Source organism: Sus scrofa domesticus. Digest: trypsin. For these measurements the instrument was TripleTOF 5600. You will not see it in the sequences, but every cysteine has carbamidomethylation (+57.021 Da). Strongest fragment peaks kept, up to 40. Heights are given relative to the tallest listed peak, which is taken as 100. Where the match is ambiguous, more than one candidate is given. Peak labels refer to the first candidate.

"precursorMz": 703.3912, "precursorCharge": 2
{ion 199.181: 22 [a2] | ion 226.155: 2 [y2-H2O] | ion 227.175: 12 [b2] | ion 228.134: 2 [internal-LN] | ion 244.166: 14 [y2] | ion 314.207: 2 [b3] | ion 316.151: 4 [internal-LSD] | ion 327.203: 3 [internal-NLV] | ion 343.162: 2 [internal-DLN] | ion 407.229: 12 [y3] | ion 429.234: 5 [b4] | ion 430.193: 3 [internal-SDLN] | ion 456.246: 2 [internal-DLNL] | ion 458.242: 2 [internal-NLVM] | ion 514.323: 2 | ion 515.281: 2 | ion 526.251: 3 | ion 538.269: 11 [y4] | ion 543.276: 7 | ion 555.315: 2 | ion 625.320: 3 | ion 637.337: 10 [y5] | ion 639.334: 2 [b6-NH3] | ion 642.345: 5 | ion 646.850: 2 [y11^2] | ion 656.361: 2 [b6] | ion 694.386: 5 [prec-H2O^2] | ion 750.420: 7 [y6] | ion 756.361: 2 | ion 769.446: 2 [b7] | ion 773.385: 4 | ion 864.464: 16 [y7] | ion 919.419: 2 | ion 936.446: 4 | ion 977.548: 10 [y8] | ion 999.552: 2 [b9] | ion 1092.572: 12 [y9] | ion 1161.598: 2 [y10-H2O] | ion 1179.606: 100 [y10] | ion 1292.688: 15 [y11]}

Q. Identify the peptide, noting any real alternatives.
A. ILSDLNLVMYPK, 0.99

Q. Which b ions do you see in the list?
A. b2, b3, b4, b6, b7 and b9.

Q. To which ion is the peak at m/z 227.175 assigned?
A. The ion observed at m/z 227.175 is b2. It represents the first 2 residues (IL), charge 1+.

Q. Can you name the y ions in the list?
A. y2, y3, y4, y5, y6, y7, y8, y9, y10 and y11.

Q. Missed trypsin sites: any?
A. No missed sites.